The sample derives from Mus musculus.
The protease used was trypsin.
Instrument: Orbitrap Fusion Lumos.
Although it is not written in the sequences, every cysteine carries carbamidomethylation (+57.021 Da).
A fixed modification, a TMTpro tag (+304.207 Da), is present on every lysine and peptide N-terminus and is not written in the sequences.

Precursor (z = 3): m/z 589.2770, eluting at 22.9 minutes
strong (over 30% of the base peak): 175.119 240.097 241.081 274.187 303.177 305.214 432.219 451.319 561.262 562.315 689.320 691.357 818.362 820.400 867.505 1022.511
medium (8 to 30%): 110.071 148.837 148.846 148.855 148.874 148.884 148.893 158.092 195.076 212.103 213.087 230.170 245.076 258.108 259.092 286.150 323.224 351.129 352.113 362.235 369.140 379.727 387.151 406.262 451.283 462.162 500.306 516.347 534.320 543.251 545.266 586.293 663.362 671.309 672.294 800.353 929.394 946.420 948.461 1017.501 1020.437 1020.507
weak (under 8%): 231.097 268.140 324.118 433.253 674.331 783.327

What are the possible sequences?
  EQEEQEQEEQR 99%

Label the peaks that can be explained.
691.357: b3
562.315: b2
175.119: y1
818.362: y6
689.320: y5
241.081: int(EE-18)
303.177: y2
305.214: tag ion
561.262: y4
820.400: b4
432.219: y3
240.097: int(QE-18)
929.394: y7-17
946.420: y7
672.294: y5-17
286.150: y2-17
258.108: int(QE)
406.262: a1
158.092: y1-17
663.362: a3
259.092: int(EE)
369.140: int(QEE-18)
800.353: y6-18
543.251: y4-18
671.309: y5-18
948.461: b5
534.320: a2
387.151: int(QEE)
674.331: b3-17
231.097: int(EE-28)

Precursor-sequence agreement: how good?
Computed m/z 589.2768, giving +0.3 ppm error.

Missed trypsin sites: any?
Missed cleavages: none.

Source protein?
tRNA endonuclease ANKZF1 (Ankzf1, Q80UU1), residues 659 to 669.

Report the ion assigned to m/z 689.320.
Ion y5 is the peak at m/z 689.320: the last 5 residues (QEEQR), charge 1+.